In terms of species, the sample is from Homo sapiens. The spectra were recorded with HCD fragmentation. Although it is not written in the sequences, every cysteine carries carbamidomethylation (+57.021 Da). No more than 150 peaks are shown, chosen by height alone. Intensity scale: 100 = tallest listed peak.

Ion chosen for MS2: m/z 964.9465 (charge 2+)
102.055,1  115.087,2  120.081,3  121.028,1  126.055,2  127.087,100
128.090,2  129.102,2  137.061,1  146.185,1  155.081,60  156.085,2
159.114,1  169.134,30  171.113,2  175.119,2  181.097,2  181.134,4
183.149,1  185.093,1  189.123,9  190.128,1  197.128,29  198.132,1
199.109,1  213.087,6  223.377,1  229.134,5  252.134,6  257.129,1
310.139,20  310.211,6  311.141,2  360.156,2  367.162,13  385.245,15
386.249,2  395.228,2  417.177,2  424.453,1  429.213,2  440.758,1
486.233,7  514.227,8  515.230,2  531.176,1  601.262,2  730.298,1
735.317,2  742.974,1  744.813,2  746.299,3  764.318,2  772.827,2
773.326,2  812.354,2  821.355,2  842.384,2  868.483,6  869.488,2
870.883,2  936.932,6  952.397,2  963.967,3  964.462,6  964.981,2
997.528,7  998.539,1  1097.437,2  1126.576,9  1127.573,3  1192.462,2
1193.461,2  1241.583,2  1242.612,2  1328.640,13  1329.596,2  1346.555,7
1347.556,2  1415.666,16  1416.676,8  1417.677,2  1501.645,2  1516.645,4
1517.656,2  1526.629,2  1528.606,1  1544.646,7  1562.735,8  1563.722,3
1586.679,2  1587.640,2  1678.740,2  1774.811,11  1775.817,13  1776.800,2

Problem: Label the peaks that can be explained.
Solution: 189.123 is y2, 385.245 is y4, 868.483 is y8, 997.528 is y9, 1126.576 is y10, 1241.583 is y11, 1328.640 is y12, 1415.666 is y13, 1562.735 is y14, 1774.811 is y16, 155.081 is b2, 252.134 is b3, 367.162 is b4, 514.227 is b5, 601.262 is b6, 1346.555 is b12, 1544.646 is b14, 772.827 is b14^2, 821.355 is b15^2, 870.883 is b16^2, 171.113 is y2-H2O, 1526.629 is b14-H2O, 764.318 is b14-NH3^2, 812.354 is b15-H2O^2, 127.087 is a2, 486.233 is a5, 1516.645 is a14, 169.134 is internal PV-CO, 181.097 is internal PT-H2O, 185.093 is internal PD-CO, 197.128 is internal PV, 199.109 is internal PT, 213.087 is internal PD, 310.139 is internal PPD, 310.211 is internal PVL, 360.156 is internal PDF, 395.228 is internal PTPV, 102.055 is imm E, 120.081 is imm F, 128.090 is a2 iso1, 156.085 is b2 iso1, 190.128 is y2 iso1, 198.132 is internal PV iso1, 311.141 is internal PPD iso1, 386.249 is y4 iso1, 515.230 is b5 iso1, 773.326 is b14^2 iso1, 869.488 is y8 iso1, 998.539 is y9 iso1, 1127.573 is y10 iso1, 1347.556 is b12 iso1, 1416.676 is y13 iso1, 1417.677 is y13 iso2, 1517.656 is a14 iso1, 1775.817 is y16 iso1

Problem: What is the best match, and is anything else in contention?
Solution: GPPDFSSDEEREPTPVLG [0.99]